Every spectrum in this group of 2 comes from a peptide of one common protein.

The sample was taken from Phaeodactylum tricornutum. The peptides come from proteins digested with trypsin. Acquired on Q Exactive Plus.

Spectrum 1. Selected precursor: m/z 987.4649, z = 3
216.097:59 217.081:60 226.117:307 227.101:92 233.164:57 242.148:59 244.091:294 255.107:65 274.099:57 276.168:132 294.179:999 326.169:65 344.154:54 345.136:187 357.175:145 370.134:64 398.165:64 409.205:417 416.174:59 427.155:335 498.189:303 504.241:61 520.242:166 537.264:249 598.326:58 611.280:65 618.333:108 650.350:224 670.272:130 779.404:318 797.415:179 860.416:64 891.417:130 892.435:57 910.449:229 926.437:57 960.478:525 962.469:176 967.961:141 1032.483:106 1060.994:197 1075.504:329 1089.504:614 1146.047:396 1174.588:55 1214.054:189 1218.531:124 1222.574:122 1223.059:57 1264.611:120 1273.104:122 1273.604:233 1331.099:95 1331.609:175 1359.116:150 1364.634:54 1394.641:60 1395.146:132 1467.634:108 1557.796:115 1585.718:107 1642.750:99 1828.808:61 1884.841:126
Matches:
- ATAGDTH(ox)LGGEDFDNRLVDYFLQDFK 0.90
Assigned peaks: 216.10 [internal-QD-CO], 217.08 [internal-DT], 226.12 [b3-H2O], 242.15 [internal-LQ], 244.09 [internal-QD], 255.11 [internal-TH(ox)], 276.17 [y2-H2O], 294.18 [y2], 345.14 [internal-TAGD], 357.18 [internal-LQD], 370.13 [internal-DTH(ox)], 398.17 [b5-H2O], 409.21 [y3], 416.17 [b5], 427.16 [internal-GDTH(ox)], 504.24 [internal-FLQD], 520.24 [y4-NH3], 537.26 [y4], 650.35 [y5], 670.27 [b7], 779.40 [y12++], 797.42 [y6], 910.45 [y14++], 960.48 [y7], 967.96 [y15++], 1032.48 [y16++], 1060.99 [y17++], 1075.50 [y8], 1089.50 [y18++], 1146.05 [y19++], 1214.05 [y20-NH3++], 1222.57 [y20++], 1273.10 [y21++], 1273.60 [y21++ iso1], 1359.12 [y23++], 1394.64 [y24++], 1395.15 [y24++ iso1], 1557.80 [y12]

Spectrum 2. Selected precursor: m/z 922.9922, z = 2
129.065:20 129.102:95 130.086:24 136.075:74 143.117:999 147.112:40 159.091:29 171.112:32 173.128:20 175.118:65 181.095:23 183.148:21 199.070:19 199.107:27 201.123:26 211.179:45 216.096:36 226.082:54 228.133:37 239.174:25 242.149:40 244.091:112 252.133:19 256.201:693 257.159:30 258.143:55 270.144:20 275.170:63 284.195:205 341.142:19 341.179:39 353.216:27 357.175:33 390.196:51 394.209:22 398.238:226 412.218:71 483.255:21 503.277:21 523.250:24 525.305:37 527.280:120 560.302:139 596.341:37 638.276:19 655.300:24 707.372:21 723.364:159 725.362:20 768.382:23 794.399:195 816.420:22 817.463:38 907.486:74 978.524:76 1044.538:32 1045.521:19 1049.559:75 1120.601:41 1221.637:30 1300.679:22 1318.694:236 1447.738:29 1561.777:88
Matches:
- (cam)-IINEPTAAAIAYGLDQK 0.85
- anything else 0.15
Assigned peaks: 129.10 [y1-H2O], 130.09 [y1-NH3], 136.08 [imm Y], 143.12 [a1], 147.11 [y1], 171.11 [b1], 181.10 [internal-PT-H2O], 199.11 [internal-PT], 216.10 [internal-NE-CO], 226.08 [internal-NE-H2O], 228.13 [internal-IN], 244.09 [internal-NE], 252.13 [internal-PTA-H2O], 256.20 [a2], 257.16 [y2-H2O], 258.14 [y2-NH3], 270.14 [internal-PTA], 275.17 [y2], 284.20 [b2], 341.14 [internal-NEP], 341.18 [internal-PTAA], 357.18 [internal-INE], 390.20 [y3], 398.24 [b3], 412.22 [internal-PTAAA], 503.28 [y4], 525.31 [internal-PTAAAI], 527.28 [b4], 560.30 [y5], 707.37 [b6-H2O], 723.36 [y6], 794.40 [y7], 907.49 [y8], 978.52 [y9], 1049.56 [y10], 1120.60 [y11], 1221.64 [y12], 1300.68 [y13-H2O], 1318.69 [y13], 1447.74 [y14], 1561.78 [y15]

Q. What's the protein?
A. Protein heat shock protein Hsp70 (HSP70A, B7FQ84).

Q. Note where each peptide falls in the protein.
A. IINEPTAAAIAYGLDQK (174-190), ATAGDTHLGGEDFDNRLVDYFLQDFK (222-247).

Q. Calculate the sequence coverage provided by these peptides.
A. Coverage 7% (43/653 residues).